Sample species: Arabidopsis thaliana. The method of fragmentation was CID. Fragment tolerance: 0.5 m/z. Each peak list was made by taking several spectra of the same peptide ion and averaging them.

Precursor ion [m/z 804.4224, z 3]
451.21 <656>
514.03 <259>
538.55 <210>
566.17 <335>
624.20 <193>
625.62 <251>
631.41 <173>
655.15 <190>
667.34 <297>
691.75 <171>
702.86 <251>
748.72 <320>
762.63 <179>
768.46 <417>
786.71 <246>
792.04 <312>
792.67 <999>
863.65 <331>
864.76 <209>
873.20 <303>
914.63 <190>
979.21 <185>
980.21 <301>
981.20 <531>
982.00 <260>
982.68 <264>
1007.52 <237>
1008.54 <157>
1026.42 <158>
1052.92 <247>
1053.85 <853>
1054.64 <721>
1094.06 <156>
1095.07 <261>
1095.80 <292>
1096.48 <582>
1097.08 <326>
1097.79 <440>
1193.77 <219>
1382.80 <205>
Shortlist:
1. (itraq8)-NVLTQFWGMDFTTDK(itraq8): 0.99
Backbone bonds with an ion: 10 of 14
From protein: Small ribosomal subunit protein eS1y (RPS3AB, Q42262)
Location: 95-109
Ion assignments: 451.21 (y1), 566.17 (y2), 667.34 (y3), 768.46 (y4), 702.86 (y9++), 631.41 (b3), 1007.52 (b6), 1193.77 (b7), 625.62 (b8++), 691.75 (b9++), 748.72 (b10++), 873.20 (b12++), 981.20 (b14++), 914.63 (b13-H2O++), 1008.54 (b6 isotope)